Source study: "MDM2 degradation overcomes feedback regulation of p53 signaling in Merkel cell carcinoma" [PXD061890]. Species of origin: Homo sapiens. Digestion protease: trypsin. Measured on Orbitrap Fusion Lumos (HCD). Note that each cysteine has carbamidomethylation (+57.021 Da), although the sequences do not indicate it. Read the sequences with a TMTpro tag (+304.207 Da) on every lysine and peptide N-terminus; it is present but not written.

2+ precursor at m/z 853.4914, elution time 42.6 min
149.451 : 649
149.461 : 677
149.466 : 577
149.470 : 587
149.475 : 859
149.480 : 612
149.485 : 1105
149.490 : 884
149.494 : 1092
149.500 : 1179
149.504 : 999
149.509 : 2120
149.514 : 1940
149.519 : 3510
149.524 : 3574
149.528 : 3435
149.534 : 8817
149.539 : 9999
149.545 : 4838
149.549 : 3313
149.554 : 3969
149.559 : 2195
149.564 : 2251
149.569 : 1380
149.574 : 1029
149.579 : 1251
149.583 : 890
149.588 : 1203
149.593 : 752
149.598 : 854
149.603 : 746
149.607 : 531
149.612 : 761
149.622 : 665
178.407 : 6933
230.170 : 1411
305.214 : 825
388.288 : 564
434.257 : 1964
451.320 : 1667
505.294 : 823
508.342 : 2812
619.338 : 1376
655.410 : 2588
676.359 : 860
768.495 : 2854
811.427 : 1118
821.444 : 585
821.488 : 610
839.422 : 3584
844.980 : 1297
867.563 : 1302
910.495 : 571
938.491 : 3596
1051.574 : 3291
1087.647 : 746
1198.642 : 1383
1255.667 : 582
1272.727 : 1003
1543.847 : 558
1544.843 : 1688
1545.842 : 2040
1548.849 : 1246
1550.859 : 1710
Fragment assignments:
- 938.491: b6+
- 839.422: b5+
- 1051.574: b7+
- 768.495: y4+
- 508.342: y2+
- 655.410: y3+
- 434.257: b1+
- 451.320: y1+
- 1198.642: b8+
- 619.338: b3+
- 867.563: y5+
- 844.980: precursor-NH3++
- 811.427: a5+
- 1272.727: y9+
- 676.359: b4+
- 305.214: tag ion
- 505.294: b2+
- 1087.647: y7+
- 1255.667: b9+
- 910.495: a6+
Hits:
1. EANGYVLFGK 0.99
Bond coverage: 9 of 9 | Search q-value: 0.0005 | Source protein: RNA-binding region-containing protein 3 (RNPC3, Q96LT9) | Residues: 485-494 | Neutral mass: 1704.968 Da | Order not shown by the fragments: none